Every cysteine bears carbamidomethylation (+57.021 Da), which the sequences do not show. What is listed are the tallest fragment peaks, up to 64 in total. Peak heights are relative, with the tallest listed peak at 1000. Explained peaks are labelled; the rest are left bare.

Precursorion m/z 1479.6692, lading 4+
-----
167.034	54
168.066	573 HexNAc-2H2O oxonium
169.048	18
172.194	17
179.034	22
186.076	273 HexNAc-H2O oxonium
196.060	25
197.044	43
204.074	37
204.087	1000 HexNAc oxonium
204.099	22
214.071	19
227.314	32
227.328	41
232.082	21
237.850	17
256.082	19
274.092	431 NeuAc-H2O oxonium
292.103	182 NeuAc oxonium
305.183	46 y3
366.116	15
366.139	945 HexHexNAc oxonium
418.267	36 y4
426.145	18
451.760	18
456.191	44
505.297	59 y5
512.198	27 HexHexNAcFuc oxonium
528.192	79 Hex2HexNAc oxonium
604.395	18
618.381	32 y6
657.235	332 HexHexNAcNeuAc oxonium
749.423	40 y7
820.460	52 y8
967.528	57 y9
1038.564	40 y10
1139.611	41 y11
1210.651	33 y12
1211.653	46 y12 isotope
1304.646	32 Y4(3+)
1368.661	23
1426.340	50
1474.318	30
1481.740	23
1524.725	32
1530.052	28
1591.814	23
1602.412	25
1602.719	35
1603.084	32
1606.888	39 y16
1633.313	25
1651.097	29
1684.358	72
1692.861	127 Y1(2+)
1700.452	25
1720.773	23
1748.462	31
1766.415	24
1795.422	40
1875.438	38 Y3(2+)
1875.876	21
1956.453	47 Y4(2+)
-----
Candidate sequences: {"QLAHQSNSTNIFFSPVSIATAFAMLSLGTK, glycosylated (about 2733 Da of glycan, composition uncertain), taking the precursor as the M+1 isotope peak": "90%"}
Precursor neutral mass: 5914.648 Da

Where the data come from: Sample details: material: plasma. The proteins were cleaved with trypsin. Fragment ions were generated by HCD.